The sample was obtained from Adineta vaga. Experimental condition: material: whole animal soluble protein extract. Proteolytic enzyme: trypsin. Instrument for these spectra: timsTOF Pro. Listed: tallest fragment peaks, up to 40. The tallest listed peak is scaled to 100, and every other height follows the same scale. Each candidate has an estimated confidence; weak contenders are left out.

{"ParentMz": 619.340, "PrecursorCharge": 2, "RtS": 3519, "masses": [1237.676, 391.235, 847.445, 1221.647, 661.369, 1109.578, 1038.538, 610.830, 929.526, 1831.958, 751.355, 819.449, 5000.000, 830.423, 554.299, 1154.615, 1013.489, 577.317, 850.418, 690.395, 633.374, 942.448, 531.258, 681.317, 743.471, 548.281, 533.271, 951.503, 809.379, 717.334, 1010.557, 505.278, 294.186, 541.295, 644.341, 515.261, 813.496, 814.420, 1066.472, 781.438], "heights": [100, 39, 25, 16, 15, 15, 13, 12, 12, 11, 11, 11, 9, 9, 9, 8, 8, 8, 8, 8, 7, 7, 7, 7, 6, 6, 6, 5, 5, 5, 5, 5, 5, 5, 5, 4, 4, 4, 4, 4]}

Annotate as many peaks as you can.
| m/z | ion |
|---|---|
| 294.186 | y2+ |
| 391.235 | y3+ |
| 531.258 | b5-NH3+ |
| 548.281 | b5+ |
| 577.317 | y4+ |
| 610.830 | precursor-NH3++ |
| 633.374 | a6+ |
| 644.341 | b6-NH3+ |
| 661.369 | b6+ |
| 690.395 | y5+ |
| 819.449 | a7+ |
| 830.423 | b7-NH3+ |
| 847.445 | b7+ |
| 951.503 | y7+ |
| 1038.538 | y8+ |
| 1109.578 | y9+ |
| 1237.676 | precursor+ |

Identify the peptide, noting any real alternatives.
1. KASNFLWPFK, probability 99%

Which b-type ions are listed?
b5, b6 and b7.

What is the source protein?
Large ribosomal subunit protein uL30 (XAT740_LOCUS11869, A0A814ERF9, Adineta ricciae), residues 228 to 237 (shared; other genes: 4).

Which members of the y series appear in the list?
y2, y3, y4, y5, y7, y8 and y9.

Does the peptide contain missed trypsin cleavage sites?
Count: 1. Location: after K1.